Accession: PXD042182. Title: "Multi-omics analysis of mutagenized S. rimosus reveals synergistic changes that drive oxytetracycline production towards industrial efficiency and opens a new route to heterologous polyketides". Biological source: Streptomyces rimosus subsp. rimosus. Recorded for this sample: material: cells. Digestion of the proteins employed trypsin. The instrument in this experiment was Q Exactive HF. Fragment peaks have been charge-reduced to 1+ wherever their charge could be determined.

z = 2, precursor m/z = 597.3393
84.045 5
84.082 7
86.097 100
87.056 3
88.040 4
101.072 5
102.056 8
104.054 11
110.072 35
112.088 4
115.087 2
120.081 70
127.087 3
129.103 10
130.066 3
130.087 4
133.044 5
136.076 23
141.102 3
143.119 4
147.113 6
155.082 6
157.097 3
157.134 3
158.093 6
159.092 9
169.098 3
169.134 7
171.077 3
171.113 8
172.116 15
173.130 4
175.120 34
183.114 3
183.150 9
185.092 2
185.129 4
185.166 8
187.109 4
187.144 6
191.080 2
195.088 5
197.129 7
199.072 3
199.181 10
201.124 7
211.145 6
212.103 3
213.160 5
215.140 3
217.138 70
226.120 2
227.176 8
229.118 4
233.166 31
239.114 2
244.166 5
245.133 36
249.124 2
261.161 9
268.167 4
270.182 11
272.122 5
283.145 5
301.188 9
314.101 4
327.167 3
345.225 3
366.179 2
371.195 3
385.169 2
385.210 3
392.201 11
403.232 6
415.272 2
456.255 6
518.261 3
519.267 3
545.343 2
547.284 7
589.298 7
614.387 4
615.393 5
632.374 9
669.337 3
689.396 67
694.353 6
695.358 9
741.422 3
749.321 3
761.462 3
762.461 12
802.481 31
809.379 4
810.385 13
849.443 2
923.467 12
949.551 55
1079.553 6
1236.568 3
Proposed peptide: MIFIGSTVGLR (0.99)
Mods: none; Elemental formula: C54H92N14O14S; Cleavages seen: 7 of 10; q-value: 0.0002; From protein: 3-oxoacyl-[acyl-carrier-protein] reductase FabG1 (fabG6, A0ABY3YVC2)
Fragment matches:
m/z 86.097: imm L/I
m/z 104.054: imm M
m/z 112.088: imm R-NH3
m/z 120.081: imm F
m/z 129.103: internal-VG-CO
m/z 143.119: internal-IG-CO
m/z 157.097: internal-VG
m/z 158.093: y1-NH3
m/z 171.113: internal-IG
m/z 173.130: internal-TV-CO
m/z 175.120: y1
m/z 183.114: internal-TV-H2O
m/z 201.124: internal-TV
m/z 217.138: a2
m/z 233.166: internal-IF-CO
m/z 245.133: b2
m/z 261.161: internal-IF
m/z 270.182: internal-VGL
m/z 345.225: y3
m/z 392.201: b3
m/z 545.343: y5
m/z 632.374: y6
m/z 689.396: y7
m/z 802.481: y8
m/z 949.551: y9